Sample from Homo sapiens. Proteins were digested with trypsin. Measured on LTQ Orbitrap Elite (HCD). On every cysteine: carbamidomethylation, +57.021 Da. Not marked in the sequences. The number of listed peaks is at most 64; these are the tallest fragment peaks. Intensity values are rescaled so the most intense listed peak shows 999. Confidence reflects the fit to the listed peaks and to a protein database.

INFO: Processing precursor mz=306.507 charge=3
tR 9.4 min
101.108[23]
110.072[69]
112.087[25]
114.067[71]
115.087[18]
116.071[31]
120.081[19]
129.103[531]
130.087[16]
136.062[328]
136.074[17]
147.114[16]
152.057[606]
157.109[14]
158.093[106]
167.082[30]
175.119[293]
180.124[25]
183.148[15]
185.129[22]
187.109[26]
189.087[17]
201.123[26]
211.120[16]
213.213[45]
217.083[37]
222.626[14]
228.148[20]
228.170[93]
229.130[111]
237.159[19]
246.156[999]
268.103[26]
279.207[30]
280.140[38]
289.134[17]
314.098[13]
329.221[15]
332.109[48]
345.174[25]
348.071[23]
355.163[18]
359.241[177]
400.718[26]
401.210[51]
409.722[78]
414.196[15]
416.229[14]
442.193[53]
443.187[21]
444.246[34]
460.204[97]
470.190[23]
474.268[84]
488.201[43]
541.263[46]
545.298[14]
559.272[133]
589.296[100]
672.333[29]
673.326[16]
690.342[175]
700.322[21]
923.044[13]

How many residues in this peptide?
8 residues.

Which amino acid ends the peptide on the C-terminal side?
Arginine [R].

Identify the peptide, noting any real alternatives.
VKTDDIAR (prob. 0.99)

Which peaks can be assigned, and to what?
m/z 175.119: y1
m/z 246.156: y2
m/z 359.241: y3
m/z 180.124: y3^2+
m/z 474.268: y4
m/z 589.296: y5
m/z 690.342: y6
m/z 409.722: y7^2+
m/z 228.170: b2
m/z 329.221: b3
m/z 444.246: b4
m/z 222.626: b4^2+
m/z 559.272: b5
m/z 280.140: b5^2+
m/z 157.109: y1-H2O
m/z 158.093: y1-NH3
m/z 229.130: y2-NH3
m/z 672.333: y6-H2O
m/z 400.718: y7-H2O^2+
m/z 401.210: y7-NH3^2+
m/z 541.263: b5-H2O
m/z 185.129: int IA
m/z 189.087: int TD-CO
m/z 217.083: int TD
m/z 314.098: int TDD-H2O
m/z 332.109: int TDD
m/z 345.174: int KTD
m/z 460.204: int KTDD
m/z 101.108: K immonium
m/z 112.087: R-NH3 immonium

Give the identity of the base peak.
Ion: y2. m/z: 246.156. Corresponds to the last 2 residues (AR), charge 1+.

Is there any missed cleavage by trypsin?
No cut occurred after K2, so the count is 1.

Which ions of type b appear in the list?
b2, b3, b4 and b5.